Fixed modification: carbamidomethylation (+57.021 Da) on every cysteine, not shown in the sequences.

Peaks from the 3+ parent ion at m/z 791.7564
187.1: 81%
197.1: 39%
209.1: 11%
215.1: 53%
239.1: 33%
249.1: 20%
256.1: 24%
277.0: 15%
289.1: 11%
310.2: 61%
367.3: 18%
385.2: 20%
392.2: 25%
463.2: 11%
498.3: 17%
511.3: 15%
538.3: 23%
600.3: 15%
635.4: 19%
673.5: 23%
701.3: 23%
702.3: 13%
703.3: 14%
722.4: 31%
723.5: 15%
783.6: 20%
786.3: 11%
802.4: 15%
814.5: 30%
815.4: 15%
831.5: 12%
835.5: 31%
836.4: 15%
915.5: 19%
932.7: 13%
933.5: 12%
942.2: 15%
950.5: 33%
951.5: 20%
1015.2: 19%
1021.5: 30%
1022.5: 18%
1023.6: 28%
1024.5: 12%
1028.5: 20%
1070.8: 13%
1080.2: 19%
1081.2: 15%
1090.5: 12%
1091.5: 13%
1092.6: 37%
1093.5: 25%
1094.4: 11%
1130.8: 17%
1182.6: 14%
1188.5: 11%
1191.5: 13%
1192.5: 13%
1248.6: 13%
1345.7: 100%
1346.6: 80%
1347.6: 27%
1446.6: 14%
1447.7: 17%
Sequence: LTLYDIAHTPGVAADLSHIETK[Label:13C(6)15N(2)]
Match probability: 0.99
Modifications: a heavy SILAC label on K22; Calculated mass: 2372.2467 Da; Matched intensity: 67%; Neutral mass: 2372.247 Da; Order not fixed by the main ion series: D5-T9, T21-K22
Annotation:
a2 187.1
b2-H2O 197.1
b2 215.1
y2-NH3 239.1
y2 256.1
b3-H2O 310.2
y3-H2O 367.3
y3 385.2
y4 498.3
y9++ 511.3
y5 635.4
y13++ 673.5
y6 722.4
y6 isotope 723.5
y15-H2O++ 783.6
y7 835.5
y7 isotope 836.4
y18++ 942.2
y8 950.5
y8 isotope 951.5
y9 1021.5
y9 isotope 1022.5
y19++ 1023.6
b9 1028.5
y20++ 1080.2
y10 1092.6
y10 isotope 1093.5
y21++ 1130.8
b11 1182.6
y11 1191.5
y12 1248.6
y13 1345.7
y13 isotope 1346.6

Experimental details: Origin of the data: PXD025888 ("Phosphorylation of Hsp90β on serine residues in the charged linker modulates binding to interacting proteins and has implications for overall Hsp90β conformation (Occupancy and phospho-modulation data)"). The sample originates from Homo sapiens. Tandem mass spectra were obtained on Orbitrap Fusion. MS2 resolution: low (0.5 m/z tolerance).